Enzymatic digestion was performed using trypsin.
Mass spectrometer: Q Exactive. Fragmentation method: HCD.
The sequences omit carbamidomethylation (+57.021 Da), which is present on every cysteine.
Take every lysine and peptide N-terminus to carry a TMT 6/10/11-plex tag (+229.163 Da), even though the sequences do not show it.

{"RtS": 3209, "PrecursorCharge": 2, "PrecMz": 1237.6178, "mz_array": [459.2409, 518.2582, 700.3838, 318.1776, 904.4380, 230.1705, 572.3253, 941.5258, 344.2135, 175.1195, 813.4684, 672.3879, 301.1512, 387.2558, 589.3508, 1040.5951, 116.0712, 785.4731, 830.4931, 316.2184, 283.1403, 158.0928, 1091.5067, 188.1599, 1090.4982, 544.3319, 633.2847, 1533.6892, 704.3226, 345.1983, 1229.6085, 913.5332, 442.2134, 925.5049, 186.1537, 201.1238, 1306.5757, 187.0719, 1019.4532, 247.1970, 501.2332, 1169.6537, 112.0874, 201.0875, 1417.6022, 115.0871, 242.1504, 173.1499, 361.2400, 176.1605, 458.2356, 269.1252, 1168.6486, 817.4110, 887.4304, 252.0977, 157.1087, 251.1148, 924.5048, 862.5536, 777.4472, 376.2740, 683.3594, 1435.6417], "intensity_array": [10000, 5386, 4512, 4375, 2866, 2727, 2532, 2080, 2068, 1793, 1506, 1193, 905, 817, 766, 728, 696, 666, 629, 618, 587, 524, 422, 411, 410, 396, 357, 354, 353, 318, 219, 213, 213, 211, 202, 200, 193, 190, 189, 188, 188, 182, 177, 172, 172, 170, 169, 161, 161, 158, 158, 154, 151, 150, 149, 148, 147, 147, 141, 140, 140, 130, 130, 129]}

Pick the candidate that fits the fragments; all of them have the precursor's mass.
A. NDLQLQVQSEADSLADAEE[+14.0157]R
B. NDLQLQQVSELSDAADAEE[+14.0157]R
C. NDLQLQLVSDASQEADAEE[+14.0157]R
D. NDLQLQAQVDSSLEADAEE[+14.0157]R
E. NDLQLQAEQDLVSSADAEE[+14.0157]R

A, NDLQLQVQSEADSLADAEE[+14.0157]R. The number of matched b and y ions is 17 for A, 15 for B, 12 for C, 12 for D and 12 for E.

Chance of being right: 0.85
Peak assignments:
459.2409 → b2
518.2582 → y4
700.3838 → b4
318.1776 → y2
904.4380 → y8
230.1705 → whole tag
572.3253 → b3
941.5258 → b6
344.2135 → b1
175.1195 → y1
813.4684 → b5
672.3879 → a4
301.1512 → y2-NH3
1040.5951 → b7
785.4731 → a5
316.2184 → a1
158.0928 → y1-NH3
1091.5067 → y10 isotope
1090.4982 → y10
544.3319 → a3
633.2847 → y5
704.3226 → y6
913.5332 → a6
442.2134 → b2-NH3
201.1238 → internal SL
1306.5757 → y12
187.0719 → internal AD
501.2332 → y4-NH3
1169.6537 → b8 isotope
112.0874 → R-NH3 immonium
201.0875 → internal EA
1417.6022 → y13-NH3
242.1504 → internal LQ
1168.6486 → b8
817.4110 → y7
157.1087 → y1-H2O
924.5048 → b6-NH3
683.3594 → b4-NH3